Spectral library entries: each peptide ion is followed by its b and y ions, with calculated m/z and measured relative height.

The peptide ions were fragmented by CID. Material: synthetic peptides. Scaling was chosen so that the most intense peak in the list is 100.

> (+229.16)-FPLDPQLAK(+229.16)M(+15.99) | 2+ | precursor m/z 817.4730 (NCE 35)
377.239 18 b1+
523.311 2 y2+
587.375 3 b3+
594.348 2 y3+
629.357 3 y9++
702.402 100 b4+
707.432 1 y4+
734.950 19 b9++
799.455 3 b5+
927.514 1 b6+
932.544 66 y6+
1040.598 2 b7+
1047.571 2 y7+
1111.635 2 b8+
1257.707 20 y9+

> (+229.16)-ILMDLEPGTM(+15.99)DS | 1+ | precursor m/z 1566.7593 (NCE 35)
587.379 4 b3+
623.234 5 y6+
702.406 36 b4+
815.490 18 b5+
944.532 100 b6+
1041.585 3 b7+
1098.607 2 b8+
1199.654 6 b9+
1224.512 1 y11+
1346.690 4 b10+
1461.717 18 b11+

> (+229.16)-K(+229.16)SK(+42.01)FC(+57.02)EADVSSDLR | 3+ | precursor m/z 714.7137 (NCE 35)
288.203 39 y2+
289.151 6 y5++
422.786 5 b3++
496.238 5 y9++
576.253 5 y10++
577.294 4 y5+
587.428 2 b1+
640.857 21 b6++
676.362 23 y6+
733.889 72 b8++
734.840 15 y12++
783.424 10 b9++
791.389 4 y7+
826.940 8 b10++
844.566 2 b3+
862.427 6 y8+
870.456 2 b11++
927.969 100 b12++
984.511 5 b13++
991.634 4 b4+
1151.500 2 y10+
1298.568 1 y11+

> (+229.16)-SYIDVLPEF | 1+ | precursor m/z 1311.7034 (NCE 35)
480.266 3 b2+
593.350 10 b3+
708.377 90 b4+
807.445 80 b5+
920.529 100 b6+
1017.582 3 b7+
1146.624 18 b8+

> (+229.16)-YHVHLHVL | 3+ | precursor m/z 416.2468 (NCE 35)
132.102 2 y1+
231.170 7 y2+
265.650 2 b2++
309.690 6 y5++
315.184 3 b3++
359.224 15 y6++
368.229 2 y3+
383.714 7 b4++
393.234 2 b1+
440.256 5 b5++
481.313 4 y4+
508.785 100 b6++
530.292 14 b2+
558.319 51 b7++
618.372 8 y5+
629.361 5 b3+
766.420 1 b4+
879.504 3 b5+

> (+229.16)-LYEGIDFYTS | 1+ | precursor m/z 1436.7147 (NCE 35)
506.318 7 b2+
635.360 19 b3+
692.382 15 b4+
805.466 19 b5+
920.493 100 b6+
1067.561 47 b7+
1094.468 2 y9+
1230.624 59 b8+
1331.672 26 b9+

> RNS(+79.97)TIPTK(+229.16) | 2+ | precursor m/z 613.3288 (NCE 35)
270.102 2 b4++
271.151 14 b2+
344.234 4 y4++
375.171 3 b6++
376.276 23 y1+
394.758 1 y5++
438.150 5 b3+
477.323 3 y2+
478.257 4 y6++
535.278 10 y7++
539.197 6 b4+
574.376 100 y3+
652.281 26 b5+
687.460 12 y4+
788.508 22 y5+
850.382 6 b7+
955.506 8 y6+
1069.549 16 y7+